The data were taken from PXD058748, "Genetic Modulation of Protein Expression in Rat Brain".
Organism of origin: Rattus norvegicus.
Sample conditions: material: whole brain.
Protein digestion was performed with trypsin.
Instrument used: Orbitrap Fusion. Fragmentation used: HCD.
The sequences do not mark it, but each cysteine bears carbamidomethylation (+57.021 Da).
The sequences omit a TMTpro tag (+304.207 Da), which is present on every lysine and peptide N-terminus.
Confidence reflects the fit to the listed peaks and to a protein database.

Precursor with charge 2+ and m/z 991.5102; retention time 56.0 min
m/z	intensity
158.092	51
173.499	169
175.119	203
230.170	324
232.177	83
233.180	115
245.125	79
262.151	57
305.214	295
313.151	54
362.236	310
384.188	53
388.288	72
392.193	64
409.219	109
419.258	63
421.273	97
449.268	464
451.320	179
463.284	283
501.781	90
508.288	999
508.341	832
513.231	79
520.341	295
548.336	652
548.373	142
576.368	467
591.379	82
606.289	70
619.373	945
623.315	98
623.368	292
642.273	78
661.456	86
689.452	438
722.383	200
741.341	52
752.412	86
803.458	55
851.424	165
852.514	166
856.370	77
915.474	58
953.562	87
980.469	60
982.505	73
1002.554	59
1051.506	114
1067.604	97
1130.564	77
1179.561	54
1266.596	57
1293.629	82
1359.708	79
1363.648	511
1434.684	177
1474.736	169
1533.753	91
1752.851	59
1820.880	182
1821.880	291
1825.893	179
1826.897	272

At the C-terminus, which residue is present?
Arginine, i.e. R.

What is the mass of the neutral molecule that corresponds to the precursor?
Mass (neutral) 1981.006 Da, computed as (m/z − 1.00728) × 2.

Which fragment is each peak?
175.119 y1
262.151 y2
409.219 y3
508.288 y4
623.315 y5
722.383 y6
851.424 y7
980.469 y8
1051.506 y9
1179.561 y10
1266.596 y11
1363.648 y12
1434.684 y13
1533.753 y14
362.236 b1
449.268 b2
548.336 b3
619.373 b4
803.458 b6
1002.554 b8
1359.708 b11
1474.736 b12
158.092 y1-NH3
245.125 y2-NH3
392.193 y3-NH3
606.289 y5-NH3
421.273 a2
520.341 a3
591.379 a4
982.505 p-H2O++
313.151 int. PSQ
384.188 int. APSQ
513.231 int. PSQAE
642.273 int. PSQAEE
305.214 cleaved tag

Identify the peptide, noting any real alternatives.
* GSVAPSQAEEVDVFSR	99%

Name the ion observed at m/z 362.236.
For m/z 362.236, the assignment is b1: the first residue (G), charge 1+.

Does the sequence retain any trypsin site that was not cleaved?
None.

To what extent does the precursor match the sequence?
Expected m/z 991.5111; deviation -0.9 ppm.

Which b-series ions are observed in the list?
b1, b2, b3, b4, b6, b8, b11 and b12.